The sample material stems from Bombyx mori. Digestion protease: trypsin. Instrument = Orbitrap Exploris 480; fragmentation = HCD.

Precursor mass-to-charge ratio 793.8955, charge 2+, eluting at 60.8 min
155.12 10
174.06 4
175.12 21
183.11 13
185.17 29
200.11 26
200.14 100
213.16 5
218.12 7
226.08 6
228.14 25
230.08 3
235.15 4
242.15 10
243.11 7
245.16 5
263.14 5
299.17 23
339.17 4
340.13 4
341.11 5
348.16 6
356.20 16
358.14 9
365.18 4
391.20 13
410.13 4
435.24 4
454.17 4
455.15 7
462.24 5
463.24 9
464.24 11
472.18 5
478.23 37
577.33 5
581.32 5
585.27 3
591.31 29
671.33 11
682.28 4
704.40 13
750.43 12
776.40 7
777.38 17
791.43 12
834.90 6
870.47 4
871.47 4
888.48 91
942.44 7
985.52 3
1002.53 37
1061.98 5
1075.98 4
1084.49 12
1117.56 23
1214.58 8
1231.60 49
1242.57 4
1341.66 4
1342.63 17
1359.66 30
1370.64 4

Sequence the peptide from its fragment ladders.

The precursor at m/z 793.8955, charge 2+, has a neutral mass of 1585.776 Da.

y ions read from the C-terminal end; the starting point is water plus a proton (19.018):
y1 175.12: +156.10 = R
y3 391.20: +216.08 = a gap that could be D + T, or E + S
y4 478.23: +87.03 = S
y5 591.31: +113.08 = L/I
y6 704.40: +113.09 = L/I
y7 791.43: +87.03 = S
y8 888.48: +97.05 = P
y9 1002.53: +114.05 = N
y10 1117.56: +115.03 = D
y11 1231.60: +114.04 = N
y12 1359.66: +128.06 = Q
MH+ exceeds the last y ion by 227.12, corresponding to a gap that could be A + R, or L/I + N, or Q + V

Reading from the N-terminal end, the b series starts at a proton (1.007):
b2 228.14: +227.13 = a gap that could be A + R, or L/I + N, or Q + V
b3 356.20: +128.06 = Q
b5 585.27: +229.07 = a gap that could be D + N

These steps get as far as {227.13}QNDNPSLLS{216.08}R, leaving the gaps open. Leu and Ile weigh the same, so both are written L.

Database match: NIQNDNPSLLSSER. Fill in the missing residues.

The gap of 227.13 is NI, calculated 227.127.
The gap of 216.08 is SE, calculated 216.075.
Peptide mass: 1585.770 Da (calculated).

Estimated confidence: 99%
Assignments: y1 175.12 | y3 391.20 | y4 478.23 | y5 591.31 | y6 704.40 | y7 791.43 | y8 888.48 | y9 1002.53 | y10 1117.56 | y11 1231.60 | y12 1359.66 | b2 228.14 | b3 356.20 | b5 585.27 | y8-H2O 870.47 | y11-NH3 1214.58 | y12-H2O 1341.66 | y12-NH3 1342.63 | y12-H2O^2 671.33 | b3-NH3 339.17 | b6-NH3 682.28 | a2 200.14 | internal ND 230.08 | internal IQ 242.15 | internal QN 243.11 | internal QND 358.14 | y8-H2O isotope 871.47